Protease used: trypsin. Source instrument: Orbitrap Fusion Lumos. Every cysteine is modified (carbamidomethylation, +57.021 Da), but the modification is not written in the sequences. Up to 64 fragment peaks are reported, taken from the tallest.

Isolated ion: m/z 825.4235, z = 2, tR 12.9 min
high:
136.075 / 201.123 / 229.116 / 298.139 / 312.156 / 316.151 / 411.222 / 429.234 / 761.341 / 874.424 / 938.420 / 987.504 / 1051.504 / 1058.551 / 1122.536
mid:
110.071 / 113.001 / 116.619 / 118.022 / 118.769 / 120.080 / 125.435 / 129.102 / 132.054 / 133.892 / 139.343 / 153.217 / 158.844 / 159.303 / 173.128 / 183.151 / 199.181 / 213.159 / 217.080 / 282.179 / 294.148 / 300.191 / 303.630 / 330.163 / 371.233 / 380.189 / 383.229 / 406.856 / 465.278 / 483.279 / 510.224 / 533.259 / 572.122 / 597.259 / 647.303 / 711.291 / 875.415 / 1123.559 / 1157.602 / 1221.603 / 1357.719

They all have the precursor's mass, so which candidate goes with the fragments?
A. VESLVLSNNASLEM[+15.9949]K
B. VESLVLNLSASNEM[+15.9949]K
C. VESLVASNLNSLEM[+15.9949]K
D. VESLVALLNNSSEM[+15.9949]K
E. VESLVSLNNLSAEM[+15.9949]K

Candidate D: VESLVALLNNSSEM[+15.9949]K. Matches (b and y ions) = 6 for A, 6 for B, 7 for C, 11 for D and 6 for E.

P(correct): 0.99
Peaks accounted for: 129.102 [y_1-H2O], 201.123 [a_2], 213.159 [internal LV], 217.080 [internal ES], 229.116 [b_2], 282.179 [internal SLV-H2O], 294.148 [y_2], 298.139 [b_3-H2O], 300.191 [internal SLV], 312.156 [internal ESL-H2O], 316.151 [b_3], 330.163 [internal ESL], 411.222 [b_4-H2O], 429.234 [b_4], 510.224 [y_4], 597.259 [y_5], 711.291 [y_6], 761.341 [y_7-CH4SO], 874.424 [y_8-CH4SO], 938.420 [y_8], 987.504 [y_9-CH4SO], 1051.504 [y_9], 1122.536 [y_10], 1221.603 [y_11], 1357.719 [y_13-CH4SO]